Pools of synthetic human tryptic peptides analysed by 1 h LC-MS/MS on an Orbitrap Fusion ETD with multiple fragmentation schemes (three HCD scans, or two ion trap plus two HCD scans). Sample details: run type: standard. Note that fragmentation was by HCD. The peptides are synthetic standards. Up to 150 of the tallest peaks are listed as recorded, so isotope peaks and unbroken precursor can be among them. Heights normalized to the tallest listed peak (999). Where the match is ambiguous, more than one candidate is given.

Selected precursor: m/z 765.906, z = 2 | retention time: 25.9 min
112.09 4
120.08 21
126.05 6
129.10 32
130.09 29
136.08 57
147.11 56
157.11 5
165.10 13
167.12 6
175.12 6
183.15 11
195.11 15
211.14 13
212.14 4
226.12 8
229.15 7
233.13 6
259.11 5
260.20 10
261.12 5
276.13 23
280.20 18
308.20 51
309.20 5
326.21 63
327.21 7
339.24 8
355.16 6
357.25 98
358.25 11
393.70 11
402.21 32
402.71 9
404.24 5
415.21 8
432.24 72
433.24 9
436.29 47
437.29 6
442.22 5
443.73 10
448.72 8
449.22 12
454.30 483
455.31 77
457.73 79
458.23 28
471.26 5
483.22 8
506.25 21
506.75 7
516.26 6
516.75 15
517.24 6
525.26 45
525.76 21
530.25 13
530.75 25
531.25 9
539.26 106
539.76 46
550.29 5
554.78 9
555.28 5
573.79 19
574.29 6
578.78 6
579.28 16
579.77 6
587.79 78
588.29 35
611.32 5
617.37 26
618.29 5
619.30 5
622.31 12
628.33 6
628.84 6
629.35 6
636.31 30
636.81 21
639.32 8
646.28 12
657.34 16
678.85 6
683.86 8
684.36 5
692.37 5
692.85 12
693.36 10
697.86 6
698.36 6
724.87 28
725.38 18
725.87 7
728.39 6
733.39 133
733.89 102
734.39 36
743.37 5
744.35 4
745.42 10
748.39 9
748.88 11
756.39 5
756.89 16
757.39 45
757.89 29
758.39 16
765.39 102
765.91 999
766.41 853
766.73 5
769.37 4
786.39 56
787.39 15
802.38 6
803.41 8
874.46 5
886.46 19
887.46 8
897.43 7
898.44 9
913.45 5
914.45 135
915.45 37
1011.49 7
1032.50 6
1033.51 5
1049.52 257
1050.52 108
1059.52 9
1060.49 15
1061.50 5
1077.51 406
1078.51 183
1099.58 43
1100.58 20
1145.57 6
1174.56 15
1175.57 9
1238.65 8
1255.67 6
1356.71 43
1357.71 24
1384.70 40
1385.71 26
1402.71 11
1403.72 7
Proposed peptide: FQRPQEQYPPLK
Confidence in the match: firm, 99%
Modifications: none
Calculated mass: 1529.7991 Da
Cleavages seen: 10 of 11
Measured neutral mass: 1529.797 Da
Annotated peaks: 112.09 immonium R-17, 120.08 immonium F, 129.10 y1-18, 130.09 y1-17, 136.08 immonium Y, 147.11 y1, 167.12 PP-28 internal, 183.15 PL-28 internal, 195.11 PP internal, 211.14 PL internal, 226.12 PQ internal, 233.13 YP-28 internal, 259.11 b2-17, 260.20 y2, 261.12 YP internal, 276.13 b2, 308.20 PPL internal, 309.20 PPL internal+i, 339.24 y3-18, 355.16 PQE internal, 357.25 y3, 358.25 y3+i, 393.70 b6(2+), 404.24 a3, 415.21 b3-17, 432.24 b3, 433.24 b3+i, 436.29 y4-18, 437.29 y4-18+i, 448.72 b7-18(2+), 449.22 b7-17(2+), 454.30 y4, 455.31 y4+i, 457.73 b7(2+), 458.23 b7(2+)+i, 471.26 YPPL internal, 483.22 PQEQ internal, 530.25 b8-18(2+), 530.75 b8-17(2+), 531.25 b8-17(2+)+i, 539.26 b8(2+), 539.76 b8(2+)+i, 550.29 y9(2+), 578.78 b9-18(2+), 587.79 b9(2+), 588.29 b9(2+)+i, 617.37 y5, 629.35 a5, 636.31 b10(2+), 636.81 b10(2+)+i, 646.28 PQEQY internal, 657.34 b5, 692.37 y11(2+), 692.85 b11(2+), 693.36 b11(2+)+i, 728.39 y6-17, 745.42 y6, 757.39 parent-17(2+), 757.89 parent-17(2+)+i, 758.39 a6, 765.91 parent(2+), 766.41 parent(2+)+i, 769.37 b6-17, 786.39 b6, 787.39 b6+i, 874.46 y7, 886.46 a7, 887.46 a7+i, 914.45 b7, 915.45 b7+i, 1049.52 a8, 1050.52 a8+i, 1060.49 b8-17, 1061.50 b8-17+i, 1077.51 b8, 1078.51 b8+i, 1099.58 y9, 1100.58 y9+i, 1174.56 b9, 1175.57 b9+i, 1238.65 y10-17, 1255.67 y10, 1356.71 a11, 1357.71 a11+i, 1384.70 b11, 1385.71 b11+i